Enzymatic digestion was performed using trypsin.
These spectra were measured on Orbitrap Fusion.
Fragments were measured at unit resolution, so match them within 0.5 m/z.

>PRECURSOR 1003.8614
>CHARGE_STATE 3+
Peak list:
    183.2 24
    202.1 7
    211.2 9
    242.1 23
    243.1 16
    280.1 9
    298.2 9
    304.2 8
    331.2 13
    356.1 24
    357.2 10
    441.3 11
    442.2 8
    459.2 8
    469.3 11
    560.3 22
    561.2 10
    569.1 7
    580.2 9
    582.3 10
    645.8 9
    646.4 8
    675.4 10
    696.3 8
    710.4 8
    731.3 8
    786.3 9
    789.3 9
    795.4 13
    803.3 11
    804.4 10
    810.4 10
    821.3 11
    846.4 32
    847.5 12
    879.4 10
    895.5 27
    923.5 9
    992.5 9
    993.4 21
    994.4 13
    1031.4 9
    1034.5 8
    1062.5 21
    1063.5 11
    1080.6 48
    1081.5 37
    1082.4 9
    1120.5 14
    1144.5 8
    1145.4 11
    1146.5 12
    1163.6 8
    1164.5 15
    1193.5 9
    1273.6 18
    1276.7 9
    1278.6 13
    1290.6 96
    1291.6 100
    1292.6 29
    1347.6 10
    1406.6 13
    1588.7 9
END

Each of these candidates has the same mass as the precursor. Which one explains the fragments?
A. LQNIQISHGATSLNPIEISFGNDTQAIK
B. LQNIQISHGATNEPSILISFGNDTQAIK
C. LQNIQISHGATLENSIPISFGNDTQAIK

C; LQNIQISHGATLENSIPISFGNDTQAIK. Tally of matched b and y ions: 17 for A, 18 for B and 22 for C.

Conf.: almost certain, 99%
Peak identities:
b(2)	242.1
y(3)	331.2
b(3)	356.1
y(4)-H2O or a(4)	441.3
y(4)	459.2
b(4)	469.3
y(5)	560.3
y(5) iso1	561.2
a(5)	569.1
b(5)-NH3	580.2
b(11)++	582.3
y(12)++	645.8
y(6)	675.4
b(6)	710.4
y(7)	789.3
b(15)-NH3++ or b(15)-H2O++	795.4
y(15)++	803.3
y(8)	846.4
y(8) iso1	847.5
y(9)	993.4
y(9) iso1	994.4
a(10)	1034.5
b(10)	1062.5
b(10) iso1	1063.5
y(10)	1080.6
y(10) iso1	1081.5
b(11)-NH3	1146.5
b(11)	1163.6
y(11)	1193.5
y(12)-NH3	1273.6
b(12)	1276.7
y(12)	1290.6